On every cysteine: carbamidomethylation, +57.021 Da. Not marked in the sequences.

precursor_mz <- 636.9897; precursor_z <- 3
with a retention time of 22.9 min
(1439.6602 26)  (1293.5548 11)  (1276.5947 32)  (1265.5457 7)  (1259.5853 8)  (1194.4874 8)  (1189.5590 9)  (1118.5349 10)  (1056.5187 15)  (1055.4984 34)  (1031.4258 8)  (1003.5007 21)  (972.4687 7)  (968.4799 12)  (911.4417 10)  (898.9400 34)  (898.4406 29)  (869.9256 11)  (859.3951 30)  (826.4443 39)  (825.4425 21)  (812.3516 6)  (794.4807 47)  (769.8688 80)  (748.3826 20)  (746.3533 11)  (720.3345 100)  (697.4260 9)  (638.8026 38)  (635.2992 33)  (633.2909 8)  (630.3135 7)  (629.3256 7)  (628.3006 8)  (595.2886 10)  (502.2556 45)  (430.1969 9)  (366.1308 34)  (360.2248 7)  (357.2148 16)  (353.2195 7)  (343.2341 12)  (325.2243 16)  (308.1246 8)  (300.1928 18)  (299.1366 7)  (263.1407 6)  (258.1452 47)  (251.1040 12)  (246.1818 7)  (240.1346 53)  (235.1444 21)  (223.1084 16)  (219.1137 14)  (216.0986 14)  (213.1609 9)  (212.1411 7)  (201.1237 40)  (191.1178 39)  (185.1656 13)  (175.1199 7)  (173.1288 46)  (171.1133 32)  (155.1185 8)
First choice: IGSIVYSADTRPCENVK (confidence 99%)
Theoretical neutral mass: 1907.9411 Da; Bond coverage: 12 of 16; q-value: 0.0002; Precursor neutral mass: 1907.947 Da
Annotation: 720.3345 -> y12(2+) | 769.8688 -> y13(2+) | 240.1346 -> b3-H2O | 258.1452 -> b3 | 173.1288 -> internal SI-CO | 502.2556 -> y8(2+) | 201.1237 -> internal SI | 638.8026 -> y11(2+) | 898.9400 -> y16(2+) 13C | 1276.5947 -> y11 | 171.1133 -> b2 | 898.4406 -> y16(2+) | 1439.6602 -> y12 | 1003.5007 -> y8 | 235.1444 -> internal VY-CO | 300.1928 -> internal SIV | 223.1084 -> internal YS-CO | 357.2148 -> internal GSIV | 185.1656 -> internal IV-CO | 251.1040 -> internal YS | 746.3533 -> y6 | 869.9256 -> y15(2+) | 1118.5349 -> y9 | 595.2886 -> y10(2+) | 1189.5590 -> y10 | 213.1609 -> internal IV | 360.2248 -> y3 | 246.1818 -> y2 | 353.2195 -> b4-H2O | 263.1407 -> internal VY

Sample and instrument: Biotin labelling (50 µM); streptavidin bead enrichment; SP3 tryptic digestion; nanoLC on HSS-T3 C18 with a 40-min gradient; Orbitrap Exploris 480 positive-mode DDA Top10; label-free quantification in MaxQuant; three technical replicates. Sample details: organism: Plasmodium falciparum; strain: NF54; extract: streptavidin pull-down of biotinylated proteins; method: nanoLC-MS/MS Orbitrap Exploris 480 DDA positive mode. Peptides were generated by digestion with trypsin. Fragment ions were generated by HCD.